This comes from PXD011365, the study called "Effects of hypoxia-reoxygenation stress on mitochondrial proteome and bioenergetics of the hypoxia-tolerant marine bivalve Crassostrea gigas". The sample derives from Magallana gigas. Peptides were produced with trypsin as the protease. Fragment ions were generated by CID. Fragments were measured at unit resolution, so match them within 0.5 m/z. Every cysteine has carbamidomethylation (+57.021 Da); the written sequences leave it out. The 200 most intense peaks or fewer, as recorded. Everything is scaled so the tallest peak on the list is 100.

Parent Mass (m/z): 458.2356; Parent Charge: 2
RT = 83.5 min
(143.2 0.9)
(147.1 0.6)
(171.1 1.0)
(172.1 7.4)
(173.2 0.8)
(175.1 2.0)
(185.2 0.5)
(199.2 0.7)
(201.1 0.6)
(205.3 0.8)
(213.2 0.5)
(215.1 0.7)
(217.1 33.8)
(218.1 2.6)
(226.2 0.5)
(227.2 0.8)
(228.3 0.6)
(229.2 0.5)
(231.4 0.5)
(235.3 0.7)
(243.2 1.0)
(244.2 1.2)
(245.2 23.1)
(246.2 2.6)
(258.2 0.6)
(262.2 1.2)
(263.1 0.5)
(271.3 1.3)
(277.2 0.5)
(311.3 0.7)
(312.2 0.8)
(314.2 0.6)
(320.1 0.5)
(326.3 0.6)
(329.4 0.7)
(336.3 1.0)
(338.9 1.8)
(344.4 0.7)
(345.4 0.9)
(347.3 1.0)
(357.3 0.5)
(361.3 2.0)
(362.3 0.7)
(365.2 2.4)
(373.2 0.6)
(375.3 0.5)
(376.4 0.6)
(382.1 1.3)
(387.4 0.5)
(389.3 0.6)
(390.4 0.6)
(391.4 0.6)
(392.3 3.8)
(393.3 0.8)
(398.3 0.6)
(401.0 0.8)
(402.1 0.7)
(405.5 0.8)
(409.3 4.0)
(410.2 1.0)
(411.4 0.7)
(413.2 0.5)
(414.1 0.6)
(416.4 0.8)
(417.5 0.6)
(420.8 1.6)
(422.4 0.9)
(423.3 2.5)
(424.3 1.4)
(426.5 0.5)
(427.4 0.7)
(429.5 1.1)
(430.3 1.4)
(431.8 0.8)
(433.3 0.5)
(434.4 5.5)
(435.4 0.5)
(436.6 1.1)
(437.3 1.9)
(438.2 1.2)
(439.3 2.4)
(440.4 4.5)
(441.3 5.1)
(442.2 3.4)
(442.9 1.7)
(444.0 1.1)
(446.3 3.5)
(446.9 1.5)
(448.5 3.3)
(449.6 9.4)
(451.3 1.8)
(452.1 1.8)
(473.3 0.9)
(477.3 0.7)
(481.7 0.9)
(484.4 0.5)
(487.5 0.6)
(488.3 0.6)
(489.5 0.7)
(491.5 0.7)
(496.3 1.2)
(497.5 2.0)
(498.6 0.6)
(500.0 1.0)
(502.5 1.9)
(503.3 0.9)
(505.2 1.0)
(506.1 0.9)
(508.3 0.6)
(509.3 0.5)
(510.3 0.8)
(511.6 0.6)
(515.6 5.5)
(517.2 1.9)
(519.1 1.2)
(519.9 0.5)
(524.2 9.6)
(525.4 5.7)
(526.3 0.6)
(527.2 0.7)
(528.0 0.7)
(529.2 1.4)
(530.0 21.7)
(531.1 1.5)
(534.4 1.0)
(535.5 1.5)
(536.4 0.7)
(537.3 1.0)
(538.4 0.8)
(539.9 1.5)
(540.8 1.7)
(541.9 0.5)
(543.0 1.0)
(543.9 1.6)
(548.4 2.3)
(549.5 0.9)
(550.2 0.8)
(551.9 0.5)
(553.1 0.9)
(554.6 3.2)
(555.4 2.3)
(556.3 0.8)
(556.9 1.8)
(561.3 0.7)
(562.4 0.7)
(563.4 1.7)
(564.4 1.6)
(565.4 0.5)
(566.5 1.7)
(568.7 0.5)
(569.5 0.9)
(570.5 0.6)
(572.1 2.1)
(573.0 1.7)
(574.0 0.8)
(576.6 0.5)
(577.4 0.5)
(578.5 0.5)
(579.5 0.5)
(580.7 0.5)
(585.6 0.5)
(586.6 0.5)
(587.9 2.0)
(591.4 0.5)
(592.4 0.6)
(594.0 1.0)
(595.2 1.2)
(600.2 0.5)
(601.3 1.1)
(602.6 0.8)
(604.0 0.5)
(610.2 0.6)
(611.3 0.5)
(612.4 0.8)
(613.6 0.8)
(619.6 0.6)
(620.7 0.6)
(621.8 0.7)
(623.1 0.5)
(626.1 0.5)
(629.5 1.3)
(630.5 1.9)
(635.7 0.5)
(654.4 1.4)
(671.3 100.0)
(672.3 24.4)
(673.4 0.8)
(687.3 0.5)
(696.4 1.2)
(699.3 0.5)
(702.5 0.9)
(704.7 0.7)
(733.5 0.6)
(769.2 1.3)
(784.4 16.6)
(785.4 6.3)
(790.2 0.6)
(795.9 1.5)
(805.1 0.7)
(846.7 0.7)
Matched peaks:
217.1	a2
245.2	b2
361.3	y3
362.3	y3 M+1
392.3	b3
393.3	b3 M+1
524.2	y4
671.3	y5
672.3	y5 M+1
784.4	y6
785.4	y6 M+1
Peptide matches: {"MLFYVDK": 0.99}
Monoisotopic mass: 914.4572 Da; Mass error: -0.6 ppm; Bonds covered: 4 of 6; Protein: Sushi, von Willebrand factor type A, EGF and pentraxin domain-containing protein 1 (A0A8W8JQB4); Position in protein: 1179-1185; Organism: Magallana gigas; Residues whose order the peaks leave open: V5-K7